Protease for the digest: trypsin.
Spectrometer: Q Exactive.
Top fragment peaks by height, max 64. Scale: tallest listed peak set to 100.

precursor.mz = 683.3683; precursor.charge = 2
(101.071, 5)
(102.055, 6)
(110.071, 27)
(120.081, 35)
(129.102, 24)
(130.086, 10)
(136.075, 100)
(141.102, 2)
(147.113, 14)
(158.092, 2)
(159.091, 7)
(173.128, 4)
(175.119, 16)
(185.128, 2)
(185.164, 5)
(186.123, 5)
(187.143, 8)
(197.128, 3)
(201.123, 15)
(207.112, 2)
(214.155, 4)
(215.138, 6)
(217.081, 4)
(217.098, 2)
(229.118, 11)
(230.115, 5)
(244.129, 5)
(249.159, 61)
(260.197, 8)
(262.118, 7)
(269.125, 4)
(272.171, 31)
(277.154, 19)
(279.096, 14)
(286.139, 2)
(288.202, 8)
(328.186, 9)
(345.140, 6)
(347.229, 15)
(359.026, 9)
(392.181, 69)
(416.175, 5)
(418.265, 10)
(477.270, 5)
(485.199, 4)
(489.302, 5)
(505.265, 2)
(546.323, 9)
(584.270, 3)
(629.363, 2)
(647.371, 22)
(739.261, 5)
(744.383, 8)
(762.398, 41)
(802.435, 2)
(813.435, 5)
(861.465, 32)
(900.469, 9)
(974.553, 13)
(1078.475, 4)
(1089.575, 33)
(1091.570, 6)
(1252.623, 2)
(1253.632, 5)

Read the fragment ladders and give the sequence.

The precursor has m/z 683.3683 and charge 2+, which gives a neutral mass of 1364.722 Da.

y fragments, read from the C-terminus, starting with one water and one proton (19.018):
y1 147.113: +128.095 = K
y2 260.197: +113.084 = L/I
y3 347.229: +87.032 = S
y4 418.265: +71.036 = A
y5 489.302: +71.037 = A
y6 546.323: +57.021 = G
y7 647.371: +101.048 = T
y8 762.398: +115.027 = D
y9 861.465: +99.067 = V
y10 974.553: +113.088 = L/I
y11 1089.575: +115.022 = D
Going from the last y ion to the whole peptide (MH+): 276.15 = a gap that could be L/I + Y

The b ladder begins at 1.007 (a proton) and is read from the N-terminus:
b2 277.154: +276.147 = a gap that could be L/I + Y
b3 392.181: +115.027 = D
b4 505.265: +113.084 = L/I

Reading, N- to C-terminus: [276.147 Da]DLVDTGAASLK (unresolved stretches are given as masses). L stands for leucine or isoleucine, which have the same mass.

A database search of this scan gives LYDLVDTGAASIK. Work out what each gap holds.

LY weighs 276.147, for the gap of 276.147.
Its calculated mass is 1364.719 Da, and the precursor gives 1364.722.

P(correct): 0.99
Ions assigned: 129.102 (y1-H2O), 130.086 (y1-NH3), 136.075 (Imm-Y), 147.113 (y1), 173.128 (internal-SI-CO), 201.123 (internal-SI), 217.081 (internal-DT), 229.118 (internal-DL), 230.115 (internal-TGA), 249.159 (a2), 260.197 (y2), 277.154 (b2), 279.096 (internal-YD), 328.186 (internal-DLV), 345.140 (internal-DTGA), 347.229 (y3), 392.181 (b3), 418.265 (y4), 477.270 (a4), 489.302 (y5), 505.265 (b4), 546.323 (y6), 629.363 (y7-H2O), 647.371 (y7), 744.383 (y8-H2O), 762.398 (y8), 861.465 (y9), 974.553 (y10), 1089.575 (y11)